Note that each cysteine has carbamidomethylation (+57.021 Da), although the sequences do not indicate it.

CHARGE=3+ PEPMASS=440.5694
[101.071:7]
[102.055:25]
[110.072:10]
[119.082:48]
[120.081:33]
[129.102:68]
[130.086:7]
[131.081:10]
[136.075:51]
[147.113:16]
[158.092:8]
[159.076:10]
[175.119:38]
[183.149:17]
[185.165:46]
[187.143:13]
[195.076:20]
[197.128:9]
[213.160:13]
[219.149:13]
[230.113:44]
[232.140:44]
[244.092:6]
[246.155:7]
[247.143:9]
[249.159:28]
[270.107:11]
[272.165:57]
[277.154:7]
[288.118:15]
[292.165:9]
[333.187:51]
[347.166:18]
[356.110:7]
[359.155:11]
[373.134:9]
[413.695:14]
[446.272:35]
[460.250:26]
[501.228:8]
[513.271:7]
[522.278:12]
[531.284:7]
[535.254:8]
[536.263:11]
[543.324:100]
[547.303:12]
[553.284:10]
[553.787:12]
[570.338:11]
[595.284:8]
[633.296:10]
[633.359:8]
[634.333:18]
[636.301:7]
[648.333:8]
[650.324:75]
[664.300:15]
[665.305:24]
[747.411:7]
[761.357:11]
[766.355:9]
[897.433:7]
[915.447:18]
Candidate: LYKNEEPLSAR (confidence 0.99)
Protein match: valine--tRNA ligase (AXG93_723s1110, A0A176VBH3)
Position in protein: 787-797
Protein's organism: Marchantia polymorpha
Marked peaks: y1 at 175.119, y2 at 246.155, y3 at 333.187, y4 at 446.272, y5 at 543.324, y5^2+ at 272.165, y8 at 915.447, y9^2+ at 522.278, b2 at 277.154, b5 at 648.333, y1-NH3 at 158.092, y8-H2O at 897.433, y9-H2O^2+ at 513.271, a2 at 249.159, internal NEE at 373.134, internal KNEE at 501.228, imm. E at 102.055, imm. Y at 136.075

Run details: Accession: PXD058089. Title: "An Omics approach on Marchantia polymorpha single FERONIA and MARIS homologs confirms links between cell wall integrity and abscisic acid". Derived from Marchantia polymorpha. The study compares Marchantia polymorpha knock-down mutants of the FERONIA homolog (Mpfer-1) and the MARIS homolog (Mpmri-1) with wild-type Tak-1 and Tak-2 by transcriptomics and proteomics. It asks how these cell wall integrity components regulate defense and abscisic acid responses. Conditions of this sample: run type: fraction series; material: thallus with rhizoids; pooled conditions: Tak-1, Tak-2, Mpfer-1, Mpmri-1; extract: strong cation exchange fractionation; fraction: SCX fraction 8. The proteins underwent trypsin digestion. Mass spectrometer: Q Exactive Plus. Fragmentation method: HCD.